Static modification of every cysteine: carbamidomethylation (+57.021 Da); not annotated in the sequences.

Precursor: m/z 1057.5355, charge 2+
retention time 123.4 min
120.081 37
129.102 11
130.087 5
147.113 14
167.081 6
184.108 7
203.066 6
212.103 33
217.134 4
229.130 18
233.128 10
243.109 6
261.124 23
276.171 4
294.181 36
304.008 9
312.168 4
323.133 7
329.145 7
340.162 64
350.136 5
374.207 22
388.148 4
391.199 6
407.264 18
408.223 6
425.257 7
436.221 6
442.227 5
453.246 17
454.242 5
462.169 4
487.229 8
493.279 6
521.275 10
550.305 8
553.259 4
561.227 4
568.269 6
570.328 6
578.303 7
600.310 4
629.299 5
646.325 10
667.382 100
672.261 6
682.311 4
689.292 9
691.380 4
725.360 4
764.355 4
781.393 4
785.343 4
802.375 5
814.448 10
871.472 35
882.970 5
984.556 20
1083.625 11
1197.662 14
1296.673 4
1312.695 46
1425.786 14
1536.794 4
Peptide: SDFPNQIN(+0.98)NVLGFPYIFK, probable
Modifications: deamidation on N8 | Molecular formula: C101H144N22O28 | Precursor error: +2.1 ppm | Precursor neutral mass: 2113.056 Da | Residues the ladder does not order: S1-D2, P4-N5
Annotation:
- immonium F, 120.081
- y1-H2O, 129.102
- y1-NH3, 130.087
- y1, 147.113
- int(PN-CO), 184.108
- b2, 203.066
- int(PN), 212.103
- int(PY-CO), 233.128
- int(NQ), 243.109
- int(PY), 261.124
- y2-H2O, 276.171
- y2, 294.181
- int(N(+0.98)NV), 329.145
- int(PNQ), 340.162
- b3, 350.136
- int(PYI), 374.207
- y3, 407.264
- int(IN(+0.98)NV), 442.227
- int(PNQI), 453.246
- int(FPNQ), 487.229
- int(FPYI), 521.275
- b5, 561.227
- int(PNQIN(+0.98)), 568.269
- y4, 570.328
- y5, 667.382
- b6-NH3, 672.261
- int(PNQIN(+0.98)N), 682.311
- b6, 689.292
- b7-NH3, 785.343
- b7, 802.375
- y6, 814.448
- y7, 871.472
- y15^2+, 882.970
- y8, 984.556
- y9, 1083.625
- y10, 1197.662
- y11, 1312.695
- y12, 1425.786
- y13-NH3, 1536.794

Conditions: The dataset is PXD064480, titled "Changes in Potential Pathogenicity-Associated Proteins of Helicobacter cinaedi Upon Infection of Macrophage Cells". The origin of the sample is Helicobacter cinaedi CCUG 18818 = ATCC BAA-847. The sample: strain: ATCC BAA-847. Digestion enzyme: trypsin. The instrument in this experiment was Q Exactive HF.